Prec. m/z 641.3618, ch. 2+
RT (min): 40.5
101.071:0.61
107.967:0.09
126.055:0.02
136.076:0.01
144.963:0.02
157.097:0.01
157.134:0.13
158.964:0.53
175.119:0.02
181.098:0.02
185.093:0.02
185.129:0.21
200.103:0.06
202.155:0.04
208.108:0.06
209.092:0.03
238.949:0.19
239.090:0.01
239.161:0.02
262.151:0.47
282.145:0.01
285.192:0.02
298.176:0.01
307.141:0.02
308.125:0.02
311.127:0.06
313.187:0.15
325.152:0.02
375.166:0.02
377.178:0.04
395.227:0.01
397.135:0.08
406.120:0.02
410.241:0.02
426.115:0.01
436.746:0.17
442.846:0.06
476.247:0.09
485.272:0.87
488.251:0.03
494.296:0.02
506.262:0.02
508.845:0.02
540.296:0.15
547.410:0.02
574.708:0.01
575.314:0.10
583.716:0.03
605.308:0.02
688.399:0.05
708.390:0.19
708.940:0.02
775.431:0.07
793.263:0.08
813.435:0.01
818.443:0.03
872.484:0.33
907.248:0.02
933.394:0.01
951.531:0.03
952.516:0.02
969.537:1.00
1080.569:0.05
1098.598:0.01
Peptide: LAQPPSLVVDSR, probability 0.99
Formula: C56H96N16O18
Calculated mass: 1280.7089 Da
Intensity explained: 71%
Source protein: E3 ubiquitin-protein ligase RNF31 (RNF31, Q96EP0)
Organism: Homo sapiens
Precursor neutral mass: 1280.709 Da
Peak identities: y1 175.119; y2 262.151; y3 377.178; y4 476.247; y5 575.314; y6 688.399; y7 775.431; y8 872.484; y8++ 436.746; y9 969.537; y9++ 485.272; b2 185.129; b3 313.187; b4 410.241; y9-H2O 951.531; y9-NH3 952.516; y10-NH3 1080.569; y10-H2O++ 540.296; a2 157.134; a3 285.192; internal-PS-CO 157.097; internal-PS 185.093; internal-AQ 200.103; internal-PPS 282.145; internal-PSL 298.176; internal-PPSL 395.227; internal-PPSLV 494.296; Imm-Q 101.071

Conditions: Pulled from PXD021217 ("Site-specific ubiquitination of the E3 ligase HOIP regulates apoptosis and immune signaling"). This sample is of Homo sapiens origin. The digestion used trypsin. Acquired on Q Exactive with HCD.